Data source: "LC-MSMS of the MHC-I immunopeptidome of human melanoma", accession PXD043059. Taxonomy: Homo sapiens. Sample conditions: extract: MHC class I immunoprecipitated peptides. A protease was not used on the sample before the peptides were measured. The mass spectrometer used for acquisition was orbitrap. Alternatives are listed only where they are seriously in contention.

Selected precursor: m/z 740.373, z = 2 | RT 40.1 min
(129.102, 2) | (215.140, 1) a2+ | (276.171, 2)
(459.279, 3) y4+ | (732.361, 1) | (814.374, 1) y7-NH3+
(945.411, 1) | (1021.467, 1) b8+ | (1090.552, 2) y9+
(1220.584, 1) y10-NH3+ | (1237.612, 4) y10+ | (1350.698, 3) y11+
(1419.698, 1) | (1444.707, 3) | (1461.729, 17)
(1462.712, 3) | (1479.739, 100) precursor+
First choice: EIFKMEQDARGR
Probability: 0.90
Modified residues: none | Elemental formula: C62H102N20O20S | Monoisotopic mass: 1478.7300 Da | Matched intensity: 80% | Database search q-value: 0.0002 | Protein match: Protein APCDD1 (APCDD1, Q8J025) | Order taken from the database: K4-D8, A9-R12